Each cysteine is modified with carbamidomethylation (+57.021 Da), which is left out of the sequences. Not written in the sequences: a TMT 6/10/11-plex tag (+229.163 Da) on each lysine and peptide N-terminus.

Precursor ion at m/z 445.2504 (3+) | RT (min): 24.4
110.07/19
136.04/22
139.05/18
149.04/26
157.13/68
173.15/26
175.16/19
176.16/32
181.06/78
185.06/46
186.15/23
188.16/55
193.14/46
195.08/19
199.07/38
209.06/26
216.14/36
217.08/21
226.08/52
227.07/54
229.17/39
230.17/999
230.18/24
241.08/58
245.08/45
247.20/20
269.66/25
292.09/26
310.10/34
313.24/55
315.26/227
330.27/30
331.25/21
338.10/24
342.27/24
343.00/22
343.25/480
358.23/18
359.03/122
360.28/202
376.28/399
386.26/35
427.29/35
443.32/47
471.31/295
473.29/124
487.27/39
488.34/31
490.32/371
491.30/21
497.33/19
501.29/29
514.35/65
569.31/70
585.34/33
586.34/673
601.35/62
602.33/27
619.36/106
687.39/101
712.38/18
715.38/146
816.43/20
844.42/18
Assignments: [(217.08, "DE-CO internal"), (227.07, "DE-H2O internal"), (230.17, "whole tag"), (245.08, "DE internal"), (315.26, "a1"), (343.25, "b1"), (376.28, "y1"), (443.32, "a2"), (471.31, "b2"), (473.29, "y2-NH3"), (490.32, "y2"), (569.31, "b3-NH3"), (586.34, "b3"), (601.35, "y3-H2O"), (602.33, "y3-NH3"), (619.36, "y3"), (687.39, "a4"), (715.38, "b4"), (816.43, "a5"), (844.42, "b5")]
Interpretation: IQDEENK, secure, 99%
Modifications: only the fixed ones
Formula: C51[13C]8H98N12[15N]2O20
Error: +0.2 ppm
Intensity explained: 71%
Species: Homo sapiens
Precursor neutral mass: 1332.729 Da

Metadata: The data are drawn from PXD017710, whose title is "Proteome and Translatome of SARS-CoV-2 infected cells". Derived from Homo sapiens. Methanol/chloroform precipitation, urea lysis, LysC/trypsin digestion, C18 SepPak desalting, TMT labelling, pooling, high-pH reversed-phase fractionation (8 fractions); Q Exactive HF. Experimental condition: run type: fraction series; material: cells; fraction: 1. The protein sample was treated with trypsin for digestion. These are HCD spectra acquired on Q Exactive HF.